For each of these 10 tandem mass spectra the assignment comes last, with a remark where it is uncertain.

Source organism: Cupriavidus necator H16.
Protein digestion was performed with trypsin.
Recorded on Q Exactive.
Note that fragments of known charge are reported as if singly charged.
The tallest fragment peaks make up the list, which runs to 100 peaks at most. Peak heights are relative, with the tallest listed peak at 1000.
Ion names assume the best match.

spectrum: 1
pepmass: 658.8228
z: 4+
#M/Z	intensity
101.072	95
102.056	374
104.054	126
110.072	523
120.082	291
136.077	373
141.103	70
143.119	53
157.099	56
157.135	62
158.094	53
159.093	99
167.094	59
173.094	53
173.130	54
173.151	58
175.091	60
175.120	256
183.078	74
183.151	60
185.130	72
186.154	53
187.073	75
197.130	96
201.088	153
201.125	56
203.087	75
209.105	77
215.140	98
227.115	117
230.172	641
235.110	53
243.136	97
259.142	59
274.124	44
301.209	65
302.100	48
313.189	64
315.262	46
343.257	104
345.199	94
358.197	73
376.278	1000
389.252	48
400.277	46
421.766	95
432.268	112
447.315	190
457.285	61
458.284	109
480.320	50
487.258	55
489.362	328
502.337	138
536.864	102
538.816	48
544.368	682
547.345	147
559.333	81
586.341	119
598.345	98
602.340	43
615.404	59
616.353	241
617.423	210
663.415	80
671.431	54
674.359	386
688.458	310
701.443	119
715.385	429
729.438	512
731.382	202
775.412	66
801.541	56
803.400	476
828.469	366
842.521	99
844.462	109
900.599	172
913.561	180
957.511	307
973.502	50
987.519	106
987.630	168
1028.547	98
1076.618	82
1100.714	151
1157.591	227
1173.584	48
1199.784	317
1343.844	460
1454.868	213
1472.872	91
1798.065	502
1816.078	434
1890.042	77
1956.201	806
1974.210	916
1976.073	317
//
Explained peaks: no assignments
Matches: no peptide assigned

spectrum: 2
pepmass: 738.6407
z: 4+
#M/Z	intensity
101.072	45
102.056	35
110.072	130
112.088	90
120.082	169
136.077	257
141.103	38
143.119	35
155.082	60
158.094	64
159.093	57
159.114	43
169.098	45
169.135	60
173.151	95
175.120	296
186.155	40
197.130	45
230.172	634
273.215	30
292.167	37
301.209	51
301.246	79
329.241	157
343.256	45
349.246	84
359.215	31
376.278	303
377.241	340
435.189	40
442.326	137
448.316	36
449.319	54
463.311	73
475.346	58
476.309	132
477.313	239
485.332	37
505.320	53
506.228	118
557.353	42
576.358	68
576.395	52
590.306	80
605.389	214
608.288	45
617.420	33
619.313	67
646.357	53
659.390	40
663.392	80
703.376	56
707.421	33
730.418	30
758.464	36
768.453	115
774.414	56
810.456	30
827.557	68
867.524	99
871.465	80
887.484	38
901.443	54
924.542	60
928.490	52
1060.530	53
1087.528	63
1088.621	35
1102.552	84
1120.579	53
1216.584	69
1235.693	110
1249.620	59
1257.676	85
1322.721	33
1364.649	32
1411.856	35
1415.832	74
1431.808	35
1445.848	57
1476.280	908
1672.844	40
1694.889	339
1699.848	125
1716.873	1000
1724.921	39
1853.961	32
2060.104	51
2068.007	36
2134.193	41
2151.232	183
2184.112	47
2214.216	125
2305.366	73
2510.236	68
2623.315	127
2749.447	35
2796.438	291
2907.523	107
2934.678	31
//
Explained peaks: R-NH3 immonium at 112.09, Y immonium at 136.08, y1-NH3 at 158.09, y1 at 175.12, intact tag at 230.17, a1 at 301.25, b1 at 329.24, b2 at 442.33, b3 at 605.39, y6 at 646.36, y7 at 703.38, b4 at 768.45, y8 at 774.41, b5 at 867.52, y9 at 871.47, b6 at 924.54, y10 at 928.49, b9 at 1235.69, y13 at 1249.62, y14 at 1364.65, b11 at 1431.81, parent^2+ at 1476.28, y17-NH3 at 1699.85, y17 at 1716.87, b14 at 1853.96, y21-NH3 at 2068.01, y22 at 2184.11, y24 at 2510.24, y25 at 2623.32
Matches:
* (+229.16)-VIYYVGPVDPVRDEAVGPAGPTTATR, carrying a sodium ion in place of a proton (+21.982 Da) at an undetermined site (confidence 0.90)
Protein match: Fumarate hydratase class I (fumA, Q0K8Q6)
Taxon: Cupriavidus necator

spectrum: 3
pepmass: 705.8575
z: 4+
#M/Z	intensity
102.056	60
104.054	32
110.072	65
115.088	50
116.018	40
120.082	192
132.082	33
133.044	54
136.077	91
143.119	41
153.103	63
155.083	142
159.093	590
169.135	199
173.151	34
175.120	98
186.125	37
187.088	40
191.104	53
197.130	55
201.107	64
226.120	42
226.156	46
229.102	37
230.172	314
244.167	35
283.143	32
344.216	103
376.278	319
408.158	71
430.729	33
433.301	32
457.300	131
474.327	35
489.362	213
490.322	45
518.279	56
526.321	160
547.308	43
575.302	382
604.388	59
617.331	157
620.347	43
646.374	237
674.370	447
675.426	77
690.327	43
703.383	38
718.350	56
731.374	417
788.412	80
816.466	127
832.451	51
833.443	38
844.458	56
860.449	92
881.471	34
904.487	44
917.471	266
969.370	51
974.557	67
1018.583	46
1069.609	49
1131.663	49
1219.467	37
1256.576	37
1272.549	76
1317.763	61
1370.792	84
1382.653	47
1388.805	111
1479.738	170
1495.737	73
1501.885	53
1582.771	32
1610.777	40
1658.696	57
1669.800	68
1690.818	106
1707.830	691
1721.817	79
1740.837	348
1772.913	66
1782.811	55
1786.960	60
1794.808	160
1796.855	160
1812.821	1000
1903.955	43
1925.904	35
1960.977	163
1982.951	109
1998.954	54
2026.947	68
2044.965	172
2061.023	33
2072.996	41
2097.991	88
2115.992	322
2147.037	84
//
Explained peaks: M immonium at 104.05, W immonium at 159.09, intact tag at 230.17, int. PAN at 283.14, y1 at 376.28, y2 at 489.36, b4 at 518.28, a5 at 547.31, b5 at 575.30, y3 at 604.39, a6 at 646.37, b6 at 674.37, y4 at 675.43, y12-H2O^2+ at 731.37, a7 at 832.45, b7 at 860.45, b8 at 917.47, y12 at 1479.74, y13 at 1610.78, y14-NH3 at 1690.82, y14 at 1707.83, y16 at 1903.96, y17 at 1960.98, y18 at 2147.04
Matches:
* (+229.16)-SGGSGVWGPVPMPANAALNDADLK(+229.16) with a calcium ion in place of two protons (+37.947 Da); the site is not settled (confidence 0.90)
Protein match: C-type cytochrome (H16_A3570, Q0K5U3)
Taxon: Cupriavidus necator

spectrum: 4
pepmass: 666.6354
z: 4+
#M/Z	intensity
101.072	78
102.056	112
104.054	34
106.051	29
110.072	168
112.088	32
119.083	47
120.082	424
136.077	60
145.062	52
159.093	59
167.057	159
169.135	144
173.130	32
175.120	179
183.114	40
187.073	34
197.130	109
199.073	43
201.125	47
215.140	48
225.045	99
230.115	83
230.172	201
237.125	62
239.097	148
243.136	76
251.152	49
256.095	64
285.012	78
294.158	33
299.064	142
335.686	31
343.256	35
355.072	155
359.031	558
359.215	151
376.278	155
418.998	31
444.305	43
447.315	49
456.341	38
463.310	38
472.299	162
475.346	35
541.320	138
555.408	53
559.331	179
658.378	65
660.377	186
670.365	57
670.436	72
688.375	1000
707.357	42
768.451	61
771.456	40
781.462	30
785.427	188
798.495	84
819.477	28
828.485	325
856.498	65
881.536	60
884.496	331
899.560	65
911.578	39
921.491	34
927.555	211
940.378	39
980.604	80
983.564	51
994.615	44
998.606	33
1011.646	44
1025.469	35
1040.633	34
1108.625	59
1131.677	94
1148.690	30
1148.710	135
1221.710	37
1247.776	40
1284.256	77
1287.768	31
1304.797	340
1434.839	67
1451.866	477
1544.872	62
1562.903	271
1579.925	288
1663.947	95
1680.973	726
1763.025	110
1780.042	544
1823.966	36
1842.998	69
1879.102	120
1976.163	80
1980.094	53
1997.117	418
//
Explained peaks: Q immonium at 101.07, E immonium at 102.06, H immonium at 110.07, R-NH3 immonium at 112.09, F immonium at 120.08, int. PV-CO at 169.14, int. IS-CO at 173.13, y1 at 175.12, int. IS-H2O at 183.11, int. PV at 197.13, int. IS at 201.13, int. TQ at 230.12, intact tag at 230.17, int. HL at 251.15, int. GVH at 294.16, b1 at 359.22, a2 at 444.31, b2 at 472.30, b3-H2O at 541.32, b3 at 559.33, a4 at 660.38, b4-H2O at 670.37, b4 at 688.38, y6-NH3 at 768.45, b5 at 785.43, a6 at 856.50, y7-NH3 at 881.54, b6 at 884.50, b7 at 983.56, y8-NH3 at 994.62, y8 at 1011.65, y9-NH3 at 1131.68, y9 at 1148.71, y10 at 1247.78, y11-NH3 at 1287.77, y11 at 1304.80, y12-NH3 at 1434.84, y12 at 1451.87, y13-NH3 at 1562.90, y13 at 1579.93, y14-NH3 at 1663.95, y14 at 1680.97, y15-NH3 at 1763.03, y15 at 1780.04, y16 at 1879.10, y17 at 1976.16
Matches:
* (+229.16)-EISEPVVTQFGVHLIQVLNRR (confidence 0.99)
Calculated monoisotopic mass: 2662.5122 Da
Explained intensity: 64%
Bonds covered: 14 of 20
Protein match: Chaperone SurA (surA, Q0KEA9)
Taxon: Cupriavidus necator

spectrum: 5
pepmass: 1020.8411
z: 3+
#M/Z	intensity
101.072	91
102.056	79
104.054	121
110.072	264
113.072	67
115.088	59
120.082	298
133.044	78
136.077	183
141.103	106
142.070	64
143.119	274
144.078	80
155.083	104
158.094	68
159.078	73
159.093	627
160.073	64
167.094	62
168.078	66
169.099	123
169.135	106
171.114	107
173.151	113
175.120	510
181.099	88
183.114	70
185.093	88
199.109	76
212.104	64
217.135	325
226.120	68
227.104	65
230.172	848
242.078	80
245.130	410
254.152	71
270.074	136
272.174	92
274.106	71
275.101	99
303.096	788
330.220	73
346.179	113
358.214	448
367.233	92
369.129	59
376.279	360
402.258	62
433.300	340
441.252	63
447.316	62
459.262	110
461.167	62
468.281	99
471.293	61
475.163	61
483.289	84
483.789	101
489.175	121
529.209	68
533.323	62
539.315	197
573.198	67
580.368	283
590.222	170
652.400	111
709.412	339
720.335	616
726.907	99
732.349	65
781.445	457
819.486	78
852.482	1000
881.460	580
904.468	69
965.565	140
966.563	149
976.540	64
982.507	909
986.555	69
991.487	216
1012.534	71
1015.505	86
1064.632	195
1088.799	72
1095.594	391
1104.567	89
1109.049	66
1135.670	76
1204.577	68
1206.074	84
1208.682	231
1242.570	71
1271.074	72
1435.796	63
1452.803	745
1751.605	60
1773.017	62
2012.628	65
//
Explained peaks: Q immonium at 101.07, E immonium at 102.06, M immonium at 104.05, H immonium at 110.07, F immonium at 120.08, C(cam) immonium at 133.04, y1-NH3 at 158.09, y1 at 175.12, intact tag at 230.17, b1 at 367.23, b2 at 468.28, int. AC(+57.02)QD at 475.16, b7^2+ at 483.29, b7^2+ iso1 at 483.79, b3 at 539.32, b4 at 652.40, y6 at 720.34, b5 at 781.45, b6 at 852.48, y8 at 904.47, b7 at 965.57, b7 iso1 at 966.56, y9 at 991.49, b8 at 1064.63, y10 at 1104.57, b9 at 1135.67, y22^2+ at 1204.58
Matches:
* (+229.16)-HTAIEAIVAC(+57.02)QDATNMLSALPGFEDR with an M+1 precursor (confidence 0.90)
* (+229.16)-HTAIEAIVAC(+57.02)QDATN(+0.98)MLSALPGFEDR (confidence 0.05)
Deamidation and a 13C precursor both add about 1 Da.
Calculated monoisotopic mass: 3058.5055 Da
Explained intensity: 34%
Bonds covered: 14 of 25
Protein match: Cyanophycin synthetase (cphA, Q0KDK0)
Taxon: Cupriavidus necator

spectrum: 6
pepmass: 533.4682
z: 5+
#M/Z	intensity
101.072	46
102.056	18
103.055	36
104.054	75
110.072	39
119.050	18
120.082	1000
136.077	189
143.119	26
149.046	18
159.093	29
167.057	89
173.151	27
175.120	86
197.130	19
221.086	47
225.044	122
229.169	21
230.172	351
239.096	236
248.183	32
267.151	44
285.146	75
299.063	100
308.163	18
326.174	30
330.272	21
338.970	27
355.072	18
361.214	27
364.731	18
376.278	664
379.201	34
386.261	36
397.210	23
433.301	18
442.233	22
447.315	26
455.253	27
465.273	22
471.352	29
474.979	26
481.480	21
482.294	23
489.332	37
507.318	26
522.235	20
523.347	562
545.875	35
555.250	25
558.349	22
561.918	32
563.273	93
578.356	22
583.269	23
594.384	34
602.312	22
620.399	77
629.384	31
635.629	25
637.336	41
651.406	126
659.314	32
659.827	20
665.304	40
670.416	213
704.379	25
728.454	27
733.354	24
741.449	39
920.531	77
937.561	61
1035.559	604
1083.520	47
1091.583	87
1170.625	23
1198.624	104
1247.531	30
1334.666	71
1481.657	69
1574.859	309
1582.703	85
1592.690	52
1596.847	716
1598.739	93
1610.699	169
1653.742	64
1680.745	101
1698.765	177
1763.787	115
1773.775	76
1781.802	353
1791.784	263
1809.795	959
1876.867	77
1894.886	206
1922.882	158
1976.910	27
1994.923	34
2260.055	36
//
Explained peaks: Q immonium at 101.07, M immonium at 104.05, F immonium at 120.08, Y immonium at 136.08, intact tag at 230.17, b1 at 361.21, y1 at 376.28, y2 at 523.35, b3 at 563.27, y3 at 670.42, y10^2+ at 733.35, y4 at 741.45, b4 at 920.53, b5 at 1035.56, a6 at 1170.63, b6 at 1198.62, y9 at 1334.67, a9 at 1582.70, b9-H2O at 1592.69, b9 at 1610.70, a11 at 1781.80, b11-H2O at 1791.78, b11 at 1809.80, a12 at 1894.89, b12 at 1922.88
Matches:
* (+229.16)-MSDK(+229.16)DYMNEAQLAFFK(+229.16) with a calcium ion in place of two protons (+37.947 Da); the site is not settled (confidence 0.90)

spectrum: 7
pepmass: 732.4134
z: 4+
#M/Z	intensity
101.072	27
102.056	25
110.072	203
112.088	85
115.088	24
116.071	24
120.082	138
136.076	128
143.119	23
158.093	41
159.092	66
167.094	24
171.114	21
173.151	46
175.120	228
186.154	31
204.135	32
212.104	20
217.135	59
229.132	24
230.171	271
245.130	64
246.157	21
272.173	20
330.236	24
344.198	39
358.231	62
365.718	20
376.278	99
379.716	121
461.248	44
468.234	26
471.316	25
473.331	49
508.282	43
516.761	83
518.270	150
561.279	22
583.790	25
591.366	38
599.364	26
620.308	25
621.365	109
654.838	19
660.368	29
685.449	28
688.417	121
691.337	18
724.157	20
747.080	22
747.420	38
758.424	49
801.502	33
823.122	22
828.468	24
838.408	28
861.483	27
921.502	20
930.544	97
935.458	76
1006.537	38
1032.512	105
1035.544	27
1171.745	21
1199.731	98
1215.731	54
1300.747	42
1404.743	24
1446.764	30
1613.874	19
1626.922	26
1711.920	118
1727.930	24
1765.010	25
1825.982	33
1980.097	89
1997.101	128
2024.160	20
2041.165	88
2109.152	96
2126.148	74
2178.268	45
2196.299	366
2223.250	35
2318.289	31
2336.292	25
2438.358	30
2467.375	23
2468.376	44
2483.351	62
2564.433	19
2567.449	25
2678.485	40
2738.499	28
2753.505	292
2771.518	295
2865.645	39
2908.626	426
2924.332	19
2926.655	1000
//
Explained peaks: Q immonium at 101.07, E immonium at 102.06, R-NH3 immonium at 112.09, F immonium at 120.08, y1-NH3 at 158.09, W immonium at 159.09, y1 at 175.12, y2-NH3 at 229.13, intact tag at 230.17, y2 at 246.16, a1 at 330.24, int. PFV at 344.20, b1 at 358.23, b2 at 471.32, y5 at 591.37, b6-H2O^2+ at 599.36, y6 at 688.42, b15^3+ at 747.08, b15^3+ iso1 at 747.42, y7 at 801.50, b18^3+ at 861.48, y8 at 930.54, b6 at 1215.73, y11 at 1300.75, b10 at 1626.92, y15 at 1711.92, b11-H2O at 1765.01, b13-NH3 at 1980.10, b13 at 1997.10, b14 at 2126.15, b16-H2O at 2318.29, b16 at 2336.29, b17 at 2483.35, b18-H2O at 2564.43, parent at 2926.66
Matches:
* (+229.16)-QLANW(+15.99)K(+229.16)PNAERVDEIPFVVAR (confidence 0.60)
* (+229.16)-QLANWK(+229.16)P(+15.99)NAERVDEIPFVVAR (confidence 0.10)
* something unlisted (confidence 0.30)
The peaks do not settle the modification site.

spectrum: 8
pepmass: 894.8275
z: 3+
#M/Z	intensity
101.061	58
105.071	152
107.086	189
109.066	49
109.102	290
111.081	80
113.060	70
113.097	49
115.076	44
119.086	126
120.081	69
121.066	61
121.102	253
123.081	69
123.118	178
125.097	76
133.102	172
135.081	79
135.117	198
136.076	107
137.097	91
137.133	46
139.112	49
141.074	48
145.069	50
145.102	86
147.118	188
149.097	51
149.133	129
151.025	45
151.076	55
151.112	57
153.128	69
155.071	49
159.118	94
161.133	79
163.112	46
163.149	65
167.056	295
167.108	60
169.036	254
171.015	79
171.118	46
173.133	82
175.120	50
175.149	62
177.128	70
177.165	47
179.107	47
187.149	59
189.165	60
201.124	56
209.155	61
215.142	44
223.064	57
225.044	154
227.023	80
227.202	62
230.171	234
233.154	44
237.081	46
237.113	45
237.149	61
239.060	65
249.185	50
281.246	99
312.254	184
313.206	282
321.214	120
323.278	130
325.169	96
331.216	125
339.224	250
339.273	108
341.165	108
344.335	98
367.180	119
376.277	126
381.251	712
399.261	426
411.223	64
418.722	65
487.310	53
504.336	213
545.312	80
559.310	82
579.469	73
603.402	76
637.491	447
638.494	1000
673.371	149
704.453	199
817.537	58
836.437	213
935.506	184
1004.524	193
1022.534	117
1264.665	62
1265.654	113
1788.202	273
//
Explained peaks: Y immonium at 136.08, intact tag at 230.17, y1 at 376.28, y2-NH3 at 487.31, y2 at 504.34, b3 at 545.31, y3 at 603.40, b4 at 673.37, y4 at 704.45, y5 at 817.54, b5 at 836.44, b6 at 935.51, b7-H2O at 1004.52, b7 at 1022.53, b9 at 1264.67
Matches:
* (+229.16)-VTDQYVSLEIAEGTEITVQK(+229.16) with an M+1 precursor (confidence 0.90)
Calculated monoisotopic mass: 2680.4577 Da
Explained intensity: 16%
Bonds covered: 11 of 19
Protein match: Sec translocon accessory complex subunit YajC (yajC, Q0K732)
Taxon: Cupriavidus necator

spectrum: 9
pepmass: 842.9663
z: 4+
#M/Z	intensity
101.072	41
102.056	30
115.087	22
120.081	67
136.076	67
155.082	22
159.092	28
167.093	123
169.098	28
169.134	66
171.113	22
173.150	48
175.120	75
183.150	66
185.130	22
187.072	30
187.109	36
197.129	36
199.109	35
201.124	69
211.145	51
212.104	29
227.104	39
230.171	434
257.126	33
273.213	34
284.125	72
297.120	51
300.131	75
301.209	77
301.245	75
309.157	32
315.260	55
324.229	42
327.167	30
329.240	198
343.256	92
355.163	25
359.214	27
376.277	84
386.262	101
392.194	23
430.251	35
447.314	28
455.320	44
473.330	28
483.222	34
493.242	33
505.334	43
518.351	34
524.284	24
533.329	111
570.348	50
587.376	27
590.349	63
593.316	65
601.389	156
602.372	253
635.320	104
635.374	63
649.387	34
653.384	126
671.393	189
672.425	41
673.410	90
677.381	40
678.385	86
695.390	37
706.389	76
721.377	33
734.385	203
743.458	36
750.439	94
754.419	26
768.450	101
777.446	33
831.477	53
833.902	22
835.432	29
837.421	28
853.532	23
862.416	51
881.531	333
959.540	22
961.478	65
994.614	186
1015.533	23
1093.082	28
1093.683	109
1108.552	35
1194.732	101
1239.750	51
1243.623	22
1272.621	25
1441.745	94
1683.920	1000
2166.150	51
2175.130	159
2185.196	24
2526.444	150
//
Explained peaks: Q immonium at 101.07, E immonium at 102.06, int. PGG at 212.10, intact tag at 230.17, int. GAQ at 257.13, a1 at 273.21, int. PEG at 284.13, b1 at 301.21, int. PPGG at 309.16, int. PLL at 324.23, int. PTQ at 327.17, int. PEGA at 355.16, int. PEGAQ at 483.22, b4 at 570.35, y3 at 602.37, b5-H2O at 653.38, b5 at 671.39, y4 at 673.41, y12^2+ at 721.38, b6-H2O at 750.44, b6 at 768.45, y6 at 831.48, a7 at 853.53, b7 at 881.53, y7 at 959.54, b8 at 994.61, b9 at 1093.68, b10 at 1194.73, y12 at 1441.75, y20 at 2175.13
Matches:
* (+229.16)-APATTPLLVTPPGGPTQVPEGAQQSAAPK(+229.16)Q(+0.98) (confidence 0.75)
* (+229.16)-APATTPLLVTPPGGPTQVPEGAQQ(+0.98)SAAPK(+229.16)Q (confidence 0.05)
* something unlisted (confidence 0.20)
The peaks do not settle the modification site.
Protein match: Hypothetical membrane associated protein (H16_A2637, Q0K8F2)
Taxon: Cupriavidus necator

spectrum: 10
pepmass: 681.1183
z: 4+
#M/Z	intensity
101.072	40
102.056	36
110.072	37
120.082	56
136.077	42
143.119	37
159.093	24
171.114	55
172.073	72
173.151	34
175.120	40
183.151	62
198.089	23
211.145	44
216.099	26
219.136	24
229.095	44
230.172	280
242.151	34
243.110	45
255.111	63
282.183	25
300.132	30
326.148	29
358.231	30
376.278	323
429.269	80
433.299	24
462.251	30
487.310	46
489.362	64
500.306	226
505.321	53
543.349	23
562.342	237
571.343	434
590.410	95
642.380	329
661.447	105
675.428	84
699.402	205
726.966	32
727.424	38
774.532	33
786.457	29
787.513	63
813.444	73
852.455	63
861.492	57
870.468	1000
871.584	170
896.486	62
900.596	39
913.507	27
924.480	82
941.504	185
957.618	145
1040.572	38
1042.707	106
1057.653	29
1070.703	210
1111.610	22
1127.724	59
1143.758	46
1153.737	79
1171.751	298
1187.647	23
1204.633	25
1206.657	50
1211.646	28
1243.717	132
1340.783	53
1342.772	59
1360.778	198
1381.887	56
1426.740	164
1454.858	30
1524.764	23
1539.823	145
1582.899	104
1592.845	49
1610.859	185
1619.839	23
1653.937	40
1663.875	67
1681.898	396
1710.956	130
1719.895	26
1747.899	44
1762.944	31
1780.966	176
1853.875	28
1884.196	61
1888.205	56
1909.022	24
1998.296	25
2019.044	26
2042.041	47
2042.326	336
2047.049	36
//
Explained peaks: no assignments
Matches: no confident match